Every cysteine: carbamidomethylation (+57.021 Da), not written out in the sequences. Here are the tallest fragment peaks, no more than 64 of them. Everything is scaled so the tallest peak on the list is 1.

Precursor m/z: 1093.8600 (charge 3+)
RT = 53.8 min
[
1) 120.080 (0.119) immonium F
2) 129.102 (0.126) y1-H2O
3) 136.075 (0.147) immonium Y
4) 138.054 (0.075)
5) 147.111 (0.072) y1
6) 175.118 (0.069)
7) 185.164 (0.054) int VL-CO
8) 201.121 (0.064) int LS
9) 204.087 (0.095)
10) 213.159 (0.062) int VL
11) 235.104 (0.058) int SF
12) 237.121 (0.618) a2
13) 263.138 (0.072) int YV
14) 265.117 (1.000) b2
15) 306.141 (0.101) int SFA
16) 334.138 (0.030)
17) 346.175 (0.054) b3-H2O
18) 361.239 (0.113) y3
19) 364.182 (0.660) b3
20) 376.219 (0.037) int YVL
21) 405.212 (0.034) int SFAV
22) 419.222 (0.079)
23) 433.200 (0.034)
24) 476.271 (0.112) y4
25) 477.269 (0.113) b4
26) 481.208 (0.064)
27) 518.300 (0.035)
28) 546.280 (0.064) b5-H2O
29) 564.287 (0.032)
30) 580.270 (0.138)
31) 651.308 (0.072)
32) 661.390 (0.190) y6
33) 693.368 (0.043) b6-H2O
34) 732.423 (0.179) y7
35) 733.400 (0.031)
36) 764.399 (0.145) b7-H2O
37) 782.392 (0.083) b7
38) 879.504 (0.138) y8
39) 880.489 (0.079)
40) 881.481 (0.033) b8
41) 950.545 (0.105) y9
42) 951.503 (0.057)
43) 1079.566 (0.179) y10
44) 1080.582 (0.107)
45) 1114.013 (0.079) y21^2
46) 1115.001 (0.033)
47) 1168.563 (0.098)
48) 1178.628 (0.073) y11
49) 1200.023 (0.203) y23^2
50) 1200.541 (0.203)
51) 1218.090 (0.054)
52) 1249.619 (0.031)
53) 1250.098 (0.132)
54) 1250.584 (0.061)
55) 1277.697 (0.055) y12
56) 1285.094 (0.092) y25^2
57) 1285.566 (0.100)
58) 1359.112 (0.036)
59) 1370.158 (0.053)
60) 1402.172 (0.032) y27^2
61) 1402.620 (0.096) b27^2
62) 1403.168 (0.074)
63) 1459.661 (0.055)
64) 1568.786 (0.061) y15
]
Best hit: TYVLSFAVGDANNACQGSM(+15.99)VVEAFAGKDTLK
Conf.: firm, 99%
Alternative assignments: -
PTMs: oxidation on M19
Monoisotopic mass: 3278.5588 Da
Precursor mass error: -0.2 ppm
Cleavages seen: 18 of 30
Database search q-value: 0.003
Neutral mass: 3278.558 Da

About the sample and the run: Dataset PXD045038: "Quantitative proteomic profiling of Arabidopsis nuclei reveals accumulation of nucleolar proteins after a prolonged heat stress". Biological source: Arabidopsis thaliana. Recorded for this sample: strain: Col-0; material: seedling nuclei; time: 15-day-old seedlings; medium: MS medium with 1% sucrose; extract: nuclear protein extract. Digestion of the proteins employed trypsin. These spectra were measured on Q Exactive Plus.